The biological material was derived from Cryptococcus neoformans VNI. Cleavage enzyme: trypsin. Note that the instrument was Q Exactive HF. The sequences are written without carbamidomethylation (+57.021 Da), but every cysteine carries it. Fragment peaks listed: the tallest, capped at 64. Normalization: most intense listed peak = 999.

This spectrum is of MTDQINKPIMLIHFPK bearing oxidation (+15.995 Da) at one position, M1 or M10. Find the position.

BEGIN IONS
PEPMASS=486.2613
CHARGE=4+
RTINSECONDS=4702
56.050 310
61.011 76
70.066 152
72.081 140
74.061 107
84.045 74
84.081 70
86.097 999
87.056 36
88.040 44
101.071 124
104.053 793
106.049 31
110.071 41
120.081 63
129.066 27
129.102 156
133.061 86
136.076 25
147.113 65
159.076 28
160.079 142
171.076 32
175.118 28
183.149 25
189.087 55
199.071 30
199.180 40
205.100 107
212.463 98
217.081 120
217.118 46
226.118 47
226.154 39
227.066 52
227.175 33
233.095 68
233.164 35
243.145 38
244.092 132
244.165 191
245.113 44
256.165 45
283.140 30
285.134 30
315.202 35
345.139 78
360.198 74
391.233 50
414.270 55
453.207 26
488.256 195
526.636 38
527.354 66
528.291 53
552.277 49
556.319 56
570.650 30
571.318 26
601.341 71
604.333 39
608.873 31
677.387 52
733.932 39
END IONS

Fits M10, not M1: b2 at 233.095, y9++ at 556.319 and y11++ at 677.387. The modification is on M10: MTDQINKPIM(+15.99)LIHFPK.

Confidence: 0.99
Assigned peaks: 147.113 -> y1; 74.061 -> y1++; 244.165 -> y2; 391.233 -> y3; 528.291 -> y4; 556.319 -> y9++; 677.387 -> y11++; 733.932 -> y12++; 570.650 -> y14+++; 604.333 -> y15+++; 233.095 -> b2; 129.102 -> y1-H2O; 226.154 -> y2-H2O; 205.100 -> a2; 189.087 -> internal TD-CO; 199.071 -> internal TD-H2O; 199.180 -> internal LI-CO; 217.081 -> internal TD; 227.175 -> internal LI; 243.145 -> internal NK; 244.092 -> internal DQ; 285.134 -> internal HF; 345.139 -> internal TDQ; 70.066 -> immonium P; 84.045 -> immonium Q-NH3; 84.081 -> immonium K-NH3; 86.097 -> immonium L/I; 87.056 -> immonium N; 88.040 -> immonium D; 101.071 -> immonium Q; 104.053 -> immonium M; 110.071 -> immonium H; 120.081 -> immonium F